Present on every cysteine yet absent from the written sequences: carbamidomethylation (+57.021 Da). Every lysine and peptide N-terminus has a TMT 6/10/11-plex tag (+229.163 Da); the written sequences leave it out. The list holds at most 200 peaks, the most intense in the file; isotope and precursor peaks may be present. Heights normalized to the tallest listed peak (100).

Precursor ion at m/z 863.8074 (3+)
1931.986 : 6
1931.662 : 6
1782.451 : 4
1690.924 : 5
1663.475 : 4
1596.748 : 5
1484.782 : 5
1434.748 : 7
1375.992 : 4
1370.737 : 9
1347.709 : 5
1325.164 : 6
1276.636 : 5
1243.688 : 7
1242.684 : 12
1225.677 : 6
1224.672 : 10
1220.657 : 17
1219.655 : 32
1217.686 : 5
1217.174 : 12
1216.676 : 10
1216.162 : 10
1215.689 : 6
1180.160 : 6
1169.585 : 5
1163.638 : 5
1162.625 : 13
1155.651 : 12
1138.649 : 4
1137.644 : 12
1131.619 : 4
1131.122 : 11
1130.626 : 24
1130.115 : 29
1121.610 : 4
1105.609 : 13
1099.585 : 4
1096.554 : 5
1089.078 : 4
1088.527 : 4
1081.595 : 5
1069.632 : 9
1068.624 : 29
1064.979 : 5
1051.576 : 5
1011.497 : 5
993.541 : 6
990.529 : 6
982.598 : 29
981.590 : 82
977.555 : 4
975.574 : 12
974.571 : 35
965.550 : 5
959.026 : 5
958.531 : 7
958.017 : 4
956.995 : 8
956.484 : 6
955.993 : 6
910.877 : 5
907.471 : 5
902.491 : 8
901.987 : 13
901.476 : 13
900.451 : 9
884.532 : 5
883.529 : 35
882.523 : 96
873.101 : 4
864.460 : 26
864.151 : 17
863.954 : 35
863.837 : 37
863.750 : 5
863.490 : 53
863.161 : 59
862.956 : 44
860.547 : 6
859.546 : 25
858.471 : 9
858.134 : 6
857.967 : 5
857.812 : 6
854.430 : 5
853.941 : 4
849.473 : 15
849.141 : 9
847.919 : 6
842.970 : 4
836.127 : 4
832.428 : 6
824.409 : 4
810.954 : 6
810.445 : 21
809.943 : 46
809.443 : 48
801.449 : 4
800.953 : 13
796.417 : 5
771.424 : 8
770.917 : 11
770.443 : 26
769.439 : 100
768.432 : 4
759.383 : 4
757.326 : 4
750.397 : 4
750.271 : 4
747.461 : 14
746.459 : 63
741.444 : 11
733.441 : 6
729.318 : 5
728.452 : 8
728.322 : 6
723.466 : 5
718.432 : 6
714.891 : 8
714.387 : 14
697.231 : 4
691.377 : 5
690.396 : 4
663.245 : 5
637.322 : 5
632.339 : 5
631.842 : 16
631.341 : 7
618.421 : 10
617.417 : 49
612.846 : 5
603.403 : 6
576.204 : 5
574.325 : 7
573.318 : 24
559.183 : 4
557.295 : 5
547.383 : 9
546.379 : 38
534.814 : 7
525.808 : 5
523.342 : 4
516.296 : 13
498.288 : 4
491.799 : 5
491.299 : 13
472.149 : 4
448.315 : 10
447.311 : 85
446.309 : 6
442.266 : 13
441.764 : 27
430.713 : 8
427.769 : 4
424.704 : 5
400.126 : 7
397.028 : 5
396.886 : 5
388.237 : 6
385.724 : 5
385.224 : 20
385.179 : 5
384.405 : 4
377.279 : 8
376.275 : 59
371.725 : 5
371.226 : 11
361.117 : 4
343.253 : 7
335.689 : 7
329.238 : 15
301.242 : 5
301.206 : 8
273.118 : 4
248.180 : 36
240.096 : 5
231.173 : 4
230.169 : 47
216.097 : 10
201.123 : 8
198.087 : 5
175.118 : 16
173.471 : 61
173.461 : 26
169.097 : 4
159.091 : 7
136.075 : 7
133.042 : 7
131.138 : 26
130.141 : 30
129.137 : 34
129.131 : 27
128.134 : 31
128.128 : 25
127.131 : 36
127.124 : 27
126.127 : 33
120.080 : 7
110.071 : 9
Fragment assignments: 376.28 y1, 447.31 y2, 546.38 y3, 617.42 y4, 746.46 y5, 859.55 y6, 974.57 y7, 1105.61 y8, 1162.63 y9, 1219.66 y10, 1347.71 y11, 1434.75 y12, 301.21 b1, 388.24 b2, 516.30 b3, 573.32 b4, 769.44 b6, 882.52 b7, 981.59 b8, 1068.62 b9, 1155.65 b10, 1242.68 b11, 1370.74 b12, 1484.78 b14, 728.45 y5-H2O, 498.29 b3-H2O, 1137.64 b10-H2O, 1224.67 b11-H2O, 741.44 a6, 198.09 internal SQ-H2O, 216.10 internal SQ, 273.12 internal SQG, 361.12 internal GGMD, 230.17 tag ion, 126.13 tag reporter, 127.12 tag reporter, 127.13 tag reporter, 128.13 tag reporter, 128.13 tag reporter, 129.13 tag reporter, 129.14 tag reporter, 130.14 tag reporter, 131.14 tag reporter, 231.17 tag ion isotope, 377.28 y1 isotope, 448.32 y2 isotope, 547.38 y3 isotope, 574.33 b4 isotope, 618.42 y4 isotope, 747.46 y5 isotope, 770.44 b6 isotope, 860.55 y6 isotope, 883.53 b7 isotope, 884.53 b7 2nd isotope, 975.57 y7 isotope, 982.60 b8 isotope, 1069.63 b9 isotope, 1138.65 b10-H2O isotope, 1163.64 y9 isotope, 1220.66 y10 isotope, 1225.68 b11-H2O isotope, 1243.69 b11 isotope
Best match: ASQGPVIVSSSQGGMDIEAVAK (90%)
Modified residues: only the fixed ones
Formula: C105[13C]8H191N27[15N]2O37S
Monoisotopic mass: 2588.3885 Da
Intensity explained: 51%
Backbone bonds with an ion: 20 of 21
Neutral mass: 2588.400 Da
Order not shown by the fragments: P5-V6

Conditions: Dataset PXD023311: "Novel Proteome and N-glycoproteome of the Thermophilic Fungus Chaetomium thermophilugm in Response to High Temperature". Source species: Thermochaetoides thermophila. Experimental condition: strain: CGMCC 3.17990; material: mycelium; medium: CCM medium; time: 3 days growth; temperature: 30, 50 and 55 °C mixed in one TMT set; fraction: 2. Enzyme used for proteolysis: trypsin. The instrument was Q Exactive Plus, and the fragmentation method was HCD.